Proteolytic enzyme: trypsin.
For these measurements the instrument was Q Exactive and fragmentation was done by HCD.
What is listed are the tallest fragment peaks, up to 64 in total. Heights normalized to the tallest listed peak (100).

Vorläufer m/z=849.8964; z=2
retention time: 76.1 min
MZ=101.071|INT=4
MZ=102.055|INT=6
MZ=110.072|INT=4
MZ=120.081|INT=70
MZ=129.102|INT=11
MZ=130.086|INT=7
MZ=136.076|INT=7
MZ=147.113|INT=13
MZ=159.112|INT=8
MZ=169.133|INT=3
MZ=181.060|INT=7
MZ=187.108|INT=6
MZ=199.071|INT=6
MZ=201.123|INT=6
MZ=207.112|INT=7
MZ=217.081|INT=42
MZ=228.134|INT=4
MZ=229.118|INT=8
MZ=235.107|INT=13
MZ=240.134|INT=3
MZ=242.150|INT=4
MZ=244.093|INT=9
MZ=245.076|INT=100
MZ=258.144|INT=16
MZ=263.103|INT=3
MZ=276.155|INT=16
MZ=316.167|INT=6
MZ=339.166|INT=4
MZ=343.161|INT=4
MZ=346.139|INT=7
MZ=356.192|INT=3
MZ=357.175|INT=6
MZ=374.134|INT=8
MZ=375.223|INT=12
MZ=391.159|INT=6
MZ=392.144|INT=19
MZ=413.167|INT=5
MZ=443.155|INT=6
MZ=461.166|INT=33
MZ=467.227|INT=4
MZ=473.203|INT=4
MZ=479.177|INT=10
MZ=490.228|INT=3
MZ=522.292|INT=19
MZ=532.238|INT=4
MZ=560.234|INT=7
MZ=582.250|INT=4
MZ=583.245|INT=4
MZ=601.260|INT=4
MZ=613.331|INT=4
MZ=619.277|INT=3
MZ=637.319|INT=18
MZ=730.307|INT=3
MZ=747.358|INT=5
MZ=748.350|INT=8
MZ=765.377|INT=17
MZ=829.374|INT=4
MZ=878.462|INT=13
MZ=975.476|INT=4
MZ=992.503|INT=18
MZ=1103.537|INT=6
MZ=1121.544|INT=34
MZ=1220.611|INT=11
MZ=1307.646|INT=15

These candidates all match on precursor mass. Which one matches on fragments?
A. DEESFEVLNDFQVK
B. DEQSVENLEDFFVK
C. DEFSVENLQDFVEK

C

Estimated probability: 0.99
Peak assignments: immonium Q 101.071, immonium E 102.055, immonium F 120.081, y1-H2O 129.102, y1-NH3 130.086, y1 147.113, SV-CO internal 159.112, SV internal 187.108, VE-CO internal 201.123, FS-CO internal 207.112, a2 217.081, NL internal 228.134, VE internal 229.118, FS internal 235.107, LQ internal 242.150, EN internal 244.093, b2 245.076, y2-H2O 258.144, DF internal 263.103, y2 276.155, ENL-H2O internal 339.166, VEN internal 343.161, NLQ internal 356.192, ENL internal 357.175, b3-H2O 374.134, y3 375.223, QDF internal 391.159, b3 392.144, b4-H2O 461.166, b4 479.177, QDFV internal 490.228, y4 522.292, b5-H2O 560.234, y5 637.319, y6-NH3 748.350, y6 765.377, y7 878.462, y8-NH3 975.476, y8 992.503, y9-H2O 1103.537, y9 1121.544, y10 1220.611, y11 1307.646